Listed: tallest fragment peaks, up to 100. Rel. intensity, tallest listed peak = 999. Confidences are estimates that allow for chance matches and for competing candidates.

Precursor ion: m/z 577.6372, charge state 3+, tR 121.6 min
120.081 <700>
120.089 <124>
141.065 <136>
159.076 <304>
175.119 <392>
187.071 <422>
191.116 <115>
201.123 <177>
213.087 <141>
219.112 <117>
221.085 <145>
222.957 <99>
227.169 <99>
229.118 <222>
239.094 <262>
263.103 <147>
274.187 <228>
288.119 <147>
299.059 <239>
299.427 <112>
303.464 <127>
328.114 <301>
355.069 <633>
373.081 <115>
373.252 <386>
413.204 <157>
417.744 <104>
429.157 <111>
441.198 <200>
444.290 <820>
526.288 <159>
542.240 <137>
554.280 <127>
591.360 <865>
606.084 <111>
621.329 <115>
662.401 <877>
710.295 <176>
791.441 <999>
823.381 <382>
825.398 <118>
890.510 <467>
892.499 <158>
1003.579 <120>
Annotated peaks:
120.081 F immonium
159.076 a_2
175.119 y_1
187.071 b_2
191.116 int. AF-CO
201.123 int. DL-CO
213.087 int. PD
219.112 int. AF
229.118 int. DL
274.187 y_2
288.119 b_3
328.114 int. PDD
373.252 y_3
441.198 int. PDDL
444.290 y_4
554.280 int. PDDLL
591.360 y_5
662.401 y_6
710.295 b_7-H2O
791.441 y_7
823.381 b_8-H2O
890.510 y_8
1003.579 y_9
Leading candidate: GETPDDLLVEAFAVVR
Confidence in the match: 99%
Mods: none
Calculated mass: 1729.8887 Da
Precursor error: +0.6 ppm
Share of listed intensity explained: 72%
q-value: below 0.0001
Source protein: Protein translocase subunit SecA (secA, A0ABM5M1H7)
Species: Bacillus atrophaeus
Measured neutral mass: 1729.890 Da

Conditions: Biological source: Bacillus atrophaeus ATCC 9372. Conditions of this sample: strain: ATCC 9372; material: spores; extract: SDS-PAGE single band, trypsin digest. The enzyme used for digestion was trypsin. For these measurements the instrument was Q Exactive HF.